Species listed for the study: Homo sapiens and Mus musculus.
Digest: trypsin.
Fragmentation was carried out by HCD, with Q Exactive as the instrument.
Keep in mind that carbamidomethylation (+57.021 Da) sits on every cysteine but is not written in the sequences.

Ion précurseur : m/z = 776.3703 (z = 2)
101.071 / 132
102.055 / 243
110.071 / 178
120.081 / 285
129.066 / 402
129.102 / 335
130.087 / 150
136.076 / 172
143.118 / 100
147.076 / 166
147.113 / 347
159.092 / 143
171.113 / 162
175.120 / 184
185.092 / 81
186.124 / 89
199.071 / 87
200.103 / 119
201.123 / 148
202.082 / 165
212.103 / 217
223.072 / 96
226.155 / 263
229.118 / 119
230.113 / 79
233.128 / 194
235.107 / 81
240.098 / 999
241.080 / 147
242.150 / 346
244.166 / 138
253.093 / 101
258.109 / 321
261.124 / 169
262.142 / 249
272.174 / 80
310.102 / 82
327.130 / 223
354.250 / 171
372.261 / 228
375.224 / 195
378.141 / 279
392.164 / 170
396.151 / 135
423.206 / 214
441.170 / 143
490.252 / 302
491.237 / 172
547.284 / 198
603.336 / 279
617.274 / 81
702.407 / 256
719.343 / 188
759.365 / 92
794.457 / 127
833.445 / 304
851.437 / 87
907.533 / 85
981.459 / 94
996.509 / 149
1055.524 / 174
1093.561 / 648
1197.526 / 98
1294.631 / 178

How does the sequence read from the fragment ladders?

The precursor ion at m/z 776.3703 carries charge 2+, so its neutral mass is 1550.726 Da.

y ions: C-terminus first, starting mass water plus a proton (19.018):
y1 147.113: +128.095 = K
y2 262.142: +115.029 = D
y3 375.224: +113.082 = L/I
y4 490.252: +115.028 = D
y5 603.336: +113.084 = L/I
y6 702.407: +99.071 = V
y7 833.445: +131.038 = M
y8 996.509: +163.064 = Y
y9 1093.561: +97.052 = P
y11 1294.631: +201.070 = possibly N + S
Last y -> MH+ (whole peptide): 257.10 = possibly A + W, or C(+57.02) + P, or E + Q

Putting the steps together: (257.10 Da)(201.070 Da)PYMVLDLDK. This is not a full sequence. L = Leu or Ile.

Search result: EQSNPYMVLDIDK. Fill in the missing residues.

The gap of 257.10 is EQ, calculated 257.101.
The gap of 201.070 is SN, calculated 201.075.
Whole peptide: calculated 1550.729 Da, measured 1550.726.

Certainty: high, 99%
Fragment matches: {"Imm-Q": 101.071, "a1": 102.055, "y1-H2O": 129.102, "y1-NH3": 130.087, "Imm-Y": 136.076, "y1": 147.113, "internal LD-CO": 201.123, "internal SN": 202.082, "internal NP": 212.103, "internal LD": 229.118, "a2": 230.113, "internal PY-CO": 233.128, "b2-H2O": 240.098, "b2-NH3": 241.080, "b2": 258.109, "internal PY": 261.124, "y2": 262.142, "b3-H2O": 327.130, "y3": 375.224, "internal PYM": 392.164, "b4-H2O": 441.170, "y4": 490.252, "internal PYMV": 491.237, "y9++": 547.284, "y5": 603.336, "y6": 702.407, "internal PYMVLD": 719.343, "y7": 833.445, "y8": 996.509, "y9": 1093.561, "y11": 1294.631}